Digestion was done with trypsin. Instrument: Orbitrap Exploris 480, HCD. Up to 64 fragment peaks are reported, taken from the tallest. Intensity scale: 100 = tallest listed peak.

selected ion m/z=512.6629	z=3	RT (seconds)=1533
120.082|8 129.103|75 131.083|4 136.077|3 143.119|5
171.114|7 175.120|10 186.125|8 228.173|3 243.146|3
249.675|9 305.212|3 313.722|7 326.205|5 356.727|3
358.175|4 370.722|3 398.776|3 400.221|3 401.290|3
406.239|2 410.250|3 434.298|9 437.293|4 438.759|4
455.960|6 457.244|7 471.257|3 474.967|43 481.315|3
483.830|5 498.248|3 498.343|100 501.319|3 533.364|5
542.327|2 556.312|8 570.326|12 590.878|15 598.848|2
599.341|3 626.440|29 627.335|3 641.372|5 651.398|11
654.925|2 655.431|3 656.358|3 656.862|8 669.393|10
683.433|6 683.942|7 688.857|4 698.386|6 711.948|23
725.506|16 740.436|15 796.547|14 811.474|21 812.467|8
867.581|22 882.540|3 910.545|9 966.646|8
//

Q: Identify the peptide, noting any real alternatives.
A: {"LGGKDVVAAVKPLLR": "99%"}

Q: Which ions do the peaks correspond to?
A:
ion	m/z
a2	143.119
b2	171.114
y1	175.120
internal GK	186.125
internal VK	228.173
internal GGK	243.146
y4++	249.675
y5-NH3++	305.212
y5++	313.722
internal GGKD	358.175
b8++	370.722
y7++	398.776
internal GKDV	400.221
y3	401.290
b9++	406.239
y8++	434.298
y13+++	455.960
b5	471.257
y14+++	474.967
y4-NH3	481.315
y9++	483.830
y4	498.343
y10++	533.364
b6	570.326
y11++	590.878
y5	626.440
y12++	654.925
y12++ isotope	655.431
b7	669.393
y13++	683.433
y14++	711.948
y6	725.506
b8	740.436
y7	796.547
b9	811.474
y8	867.581
a10	882.540
b10	910.545
y9	966.646